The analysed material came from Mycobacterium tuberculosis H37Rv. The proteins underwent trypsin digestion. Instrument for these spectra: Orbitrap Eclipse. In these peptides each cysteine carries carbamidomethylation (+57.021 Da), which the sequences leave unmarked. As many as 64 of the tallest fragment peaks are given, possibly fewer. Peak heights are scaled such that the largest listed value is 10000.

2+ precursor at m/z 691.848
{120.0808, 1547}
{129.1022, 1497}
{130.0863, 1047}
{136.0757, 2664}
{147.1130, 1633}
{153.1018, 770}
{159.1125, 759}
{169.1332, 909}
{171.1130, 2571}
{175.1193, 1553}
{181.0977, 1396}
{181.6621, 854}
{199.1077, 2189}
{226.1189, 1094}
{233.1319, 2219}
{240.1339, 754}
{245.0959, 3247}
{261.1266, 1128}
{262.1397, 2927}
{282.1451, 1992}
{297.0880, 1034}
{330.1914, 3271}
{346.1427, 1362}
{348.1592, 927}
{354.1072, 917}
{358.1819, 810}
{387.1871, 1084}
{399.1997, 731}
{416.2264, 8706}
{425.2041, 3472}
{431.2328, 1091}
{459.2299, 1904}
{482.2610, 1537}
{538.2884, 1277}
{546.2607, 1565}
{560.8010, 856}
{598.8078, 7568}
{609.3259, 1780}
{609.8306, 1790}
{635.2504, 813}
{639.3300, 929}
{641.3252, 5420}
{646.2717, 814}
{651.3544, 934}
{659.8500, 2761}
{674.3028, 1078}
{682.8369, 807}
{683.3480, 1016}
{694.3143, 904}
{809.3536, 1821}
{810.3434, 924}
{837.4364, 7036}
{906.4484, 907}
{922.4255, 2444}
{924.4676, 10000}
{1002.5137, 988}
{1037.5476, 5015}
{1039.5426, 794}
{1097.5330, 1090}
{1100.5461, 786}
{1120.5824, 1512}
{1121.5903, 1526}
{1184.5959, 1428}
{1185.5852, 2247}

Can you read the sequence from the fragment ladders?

Precursor at m/z 691.848 and 2+, hence neutral mass 1381.681 Da.

y series, read from the C-terminus, starting from water plus a proton (19.018):
y1 147.1130: +128.0952 = K
y2 262.1397: +115.0267 = D
y3 425.2041: +163.0644 = Y
y4 538.2884: +113.0843 = L/I
y5 639.3300: +101.0416 = T
y7 837.4364: +198.1064 = a gap, perhaps P + T
y8 924.4676: +87.0312 = S
y9 1037.5476: +113.0800 = L/I
y10 1184.5959: +147.0483 = M(+15.99)
What is left from the last y ion to MH+: 198.09 = a gap, perhaps P + T

From the N-terminus, the b series, with one proton (1.007) as its origin:
b2 199.1077: +198.1004 = a gap, perhaps P + T
b3 346.1427: +147.0350 = M(+15.99)
b4 459.2299: +113.0872 = L/I
b5 546.2607: +87.0308 = S

Putting the steps together: {198.1004}M(+15.99)LS{198.1064}TLYDK. This is not a full sequence. I and L are not distinguished.

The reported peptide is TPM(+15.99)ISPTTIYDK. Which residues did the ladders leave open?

TP accounts for the 198.1004 gap (calc. 198.100).
PT accounts for the 198.1064 gap (calc. 198.100).
Whole peptide: calculated 1381.680 Da, measured 1381.681.

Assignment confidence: confident
Peaks accounted for: 129.1022 is y1-18, 130.0863 is y1-17, 136.0757 is imm. Y, 147.1130 is y1, 171.1130 is a2, 181.0977 is b2-18, 199.1077 is b2, 233.1319 is int. M(+15.99)I-28, 245.0959 is int. PM(+15.99), 261.1266 is int. M(+15.99)I, 262.1397 is y2, 282.1451 is b3-64, 346.1427 is b3, 348.1592 is int. M(+15.99)IS, 358.1819 is int. PM(+15.99)I, 387.1871 is int. SPTT, 425.2041 is y3, 431.2328 is a4, 459.2299 is b4, 482.2610 is b5-64, 538.2884 is y4, 546.2607 is b5, 609.3259 is y11-64^2, 609.8306 is y11-64^2 13C, 639.3300 is y5, 641.3252 is y11^2, 659.8500 is prec-64^2, 682.8369 is prec-18^2, 837.4364 is y7, 906.4484 is y8-18, 924.4676 is y8, 1037.5476 is y9, 1120.5824 is y10-64, 1121.5903 is y10-64 13C, 1184.5959 is y10